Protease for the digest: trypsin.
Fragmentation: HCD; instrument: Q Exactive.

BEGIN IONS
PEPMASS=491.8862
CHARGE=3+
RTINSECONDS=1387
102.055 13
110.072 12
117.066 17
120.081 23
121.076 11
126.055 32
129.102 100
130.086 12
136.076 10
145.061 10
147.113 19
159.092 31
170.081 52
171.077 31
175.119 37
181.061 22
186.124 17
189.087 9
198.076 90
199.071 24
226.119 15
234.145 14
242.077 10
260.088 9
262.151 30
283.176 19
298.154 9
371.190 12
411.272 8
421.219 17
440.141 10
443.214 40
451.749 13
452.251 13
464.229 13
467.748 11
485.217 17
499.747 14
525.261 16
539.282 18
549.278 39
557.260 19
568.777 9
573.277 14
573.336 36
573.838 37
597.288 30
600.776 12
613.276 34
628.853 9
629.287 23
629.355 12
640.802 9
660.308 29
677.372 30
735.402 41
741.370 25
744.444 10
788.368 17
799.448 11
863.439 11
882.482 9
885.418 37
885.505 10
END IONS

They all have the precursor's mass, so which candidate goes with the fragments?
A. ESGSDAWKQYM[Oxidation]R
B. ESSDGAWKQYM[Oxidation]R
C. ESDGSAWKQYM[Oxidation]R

The answer is A. Matched b and y ions stand at 10 for A, 8 for B and 8 for C.

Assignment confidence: very strong
Annotated peaks:
a1 102.055
imm Y 136.076
imm W 159.092
y1 175.119
a2 189.087
b2-H2O 199.071
GSD-H2O internal 242.077
GSD internal 260.088
y5(2+) 371.190
y3-CH4SO 421.219
y6(2+) 464.229
y7-CH4SO(2+) 467.748
y3 485.217
y7(2+) 499.747
y8-CH4SO(2+) 525.261
y4-CH4SO 549.278
y8(2+) 557.260
y9-CH4SO(2+) 568.777
y10-CH4SO(2+) 597.288
y9(2+) 600.776
y4 613.276
y10(2+) 629.287
y5-CH4SO 677.372
y5 741.370